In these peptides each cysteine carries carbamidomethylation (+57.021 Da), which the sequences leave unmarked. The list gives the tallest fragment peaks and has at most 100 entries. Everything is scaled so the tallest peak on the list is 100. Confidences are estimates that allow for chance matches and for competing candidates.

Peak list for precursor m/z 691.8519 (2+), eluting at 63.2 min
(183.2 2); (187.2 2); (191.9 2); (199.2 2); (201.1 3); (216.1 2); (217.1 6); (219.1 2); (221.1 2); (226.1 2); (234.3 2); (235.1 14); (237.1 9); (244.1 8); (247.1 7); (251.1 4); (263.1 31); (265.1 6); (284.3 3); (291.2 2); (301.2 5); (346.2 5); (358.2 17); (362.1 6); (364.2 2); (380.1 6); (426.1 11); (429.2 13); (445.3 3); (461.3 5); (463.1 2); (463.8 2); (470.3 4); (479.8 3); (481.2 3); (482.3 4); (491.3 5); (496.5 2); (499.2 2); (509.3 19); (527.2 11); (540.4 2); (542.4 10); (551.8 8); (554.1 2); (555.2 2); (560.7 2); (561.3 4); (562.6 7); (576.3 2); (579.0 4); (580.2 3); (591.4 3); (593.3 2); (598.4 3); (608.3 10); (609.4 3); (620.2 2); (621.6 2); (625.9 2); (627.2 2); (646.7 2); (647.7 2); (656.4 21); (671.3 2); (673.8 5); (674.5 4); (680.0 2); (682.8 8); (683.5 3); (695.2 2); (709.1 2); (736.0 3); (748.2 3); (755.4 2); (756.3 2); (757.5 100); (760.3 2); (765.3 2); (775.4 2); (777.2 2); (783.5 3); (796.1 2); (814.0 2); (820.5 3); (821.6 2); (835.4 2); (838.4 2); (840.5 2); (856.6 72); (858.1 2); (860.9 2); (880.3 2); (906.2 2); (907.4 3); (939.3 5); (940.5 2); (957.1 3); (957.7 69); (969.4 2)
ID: FDYTVTNLAGGPK - 99%
Molecular formula: C63H95N15O20 | Calculated monoisotopic mass: 1381.6878 Da | Matched intensity: 64% | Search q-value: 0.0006 | Protein match: Lysophosphatidic acid phosphatase type 6 (Acp6, Q8BP40) | Residues: 82-94 | Species: Mus musculus | Precursor neutral mass: 1381.689 Da
Annotation: 235.1 is a2; 244.1 is y2; 263.1 is b2; 301.2 is y3; 358.2 is y4; 426.1 is b3; 429.2 is y5; 509.3 is b4-H2O; 527.2 is b4; 542.4 is y6; 551.8 is y11-H2O++; 598.4 is a5; 608.3 is b5-H2O; 609.4 is b5-H2O isotope; 656.4 is y7; 757.5 is y8; 838.4 is y9-H2O; 856.6 is y9; 957.7 is y10

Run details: Organism of origin: Mus musculus. The study asks which proteins the TP53 target E3 ubiquitin ligase RNF144B controls during suppression of transformation. Oncogene-expressing (E1A and HRas G12V) mouse embryonic fibroblasts carrying a control shRNA against Renilla luciferase or an shRNA against Rnf144b were compared by label-free steady-state proteomics in three biological replicates each. The proteins were cleaved with trypsin. Instrument: Orbitrap Eclipse, HCD. MS2 resolution: low (0.5 m/z tolerance).